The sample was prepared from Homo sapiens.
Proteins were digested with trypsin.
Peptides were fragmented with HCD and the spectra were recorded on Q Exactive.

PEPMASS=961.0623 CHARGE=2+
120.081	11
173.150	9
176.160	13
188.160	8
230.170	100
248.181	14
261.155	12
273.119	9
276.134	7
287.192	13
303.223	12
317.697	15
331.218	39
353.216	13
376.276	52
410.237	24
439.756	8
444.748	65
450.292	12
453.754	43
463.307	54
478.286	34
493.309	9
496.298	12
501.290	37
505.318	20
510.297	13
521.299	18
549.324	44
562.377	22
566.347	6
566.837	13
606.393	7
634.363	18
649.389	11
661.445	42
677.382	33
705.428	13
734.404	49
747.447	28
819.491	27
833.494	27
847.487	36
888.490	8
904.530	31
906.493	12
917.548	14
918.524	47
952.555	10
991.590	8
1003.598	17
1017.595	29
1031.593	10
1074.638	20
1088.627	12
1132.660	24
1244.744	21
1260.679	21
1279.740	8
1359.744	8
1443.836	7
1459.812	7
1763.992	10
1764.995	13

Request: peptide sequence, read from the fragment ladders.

The precursor appears at m/z 961.0623 with charge 2+; its neutral mass is 1920.110 Da.

y series | from C-terminus | start H2O + H+ (19.018):
y1 376.276: +357.258 = K(+229.16)
y2 463.307: +87.031 = S
y3 562.377: +99.070 = V
y4 661.445: +99.068 = V
y6 833.494: +172.049 = a gap (could be D + G, in either order)
y7 904.530: +71.036 = A
y8 1003.598: +99.068 = V
y9 1074.638: +71.040 = A
y11 1244.744: +170.106 = a gap (could be A + V, or G + L/I, in either order)
y13 1443.836: +199.092 = a gap (could be A + Q, in either order)
Subtracting the last y ion from MH+: 477.28 = a gap (could be F + T, after taking off the terminal +229.16, in either order)

b series | from N-terminus | start H+ (1.007):
b1 331.218: +330.211 = T with the terminal +229.16
b2 478.286: +147.068 = F
b3 549.324: +71.038 = A
b4 677.382: +128.058 = Q
b5 734.404: +57.022 = G
b6 847.487: +113.083 = L/I
b7 918.524: +71.037 = A
b8 1017.595: +99.071 = V
b9 1088.627: +71.032 = A
b11 1260.679: +172.052 = a gap (could be D + G, in either order)
b12 1359.744: +99.065 = V
The whole peptide (MH+ - H2O) lies 543.36 above the last b ion, matching a stretch that the mass alone does not identify

Reading, N- to C-terminus: [TMT6plex]-TFAQGLAVA[gap 172.052]VVSK[TMT6plex] (unresolved stretches are given as masses). Read L as L or I.

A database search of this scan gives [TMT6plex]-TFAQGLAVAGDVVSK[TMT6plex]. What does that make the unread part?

Gap 172.052 -> GD (172.048)
Peptide mass: 1920.109 Da (calculated).

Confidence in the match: 0.99
Fragment annotation: {"376.276": "y1", "463.307": "y2", "562.377": "y3", "661.445": "y4", "833.494": "y6", "904.530": "y7", "1003.598": "y8", "1074.638": "y9", "1244.744": "y11", "1443.836": "y13", "331.218": "b1", "478.286": "b2", "549.324": "b3", "677.382": "b4", "734.404": "b5", "847.487": "b6", "918.524": "b7", "1017.595": "b8", "1088.627": "b9", "1260.679": "b11", "1359.744": "b12", "303.223": "a1", "450.292": "a2", "649.389": "a4", "819.491": "a6", "952.555": "prec-NH3++", "120.081": "imm F", "230.170": "tag ion"}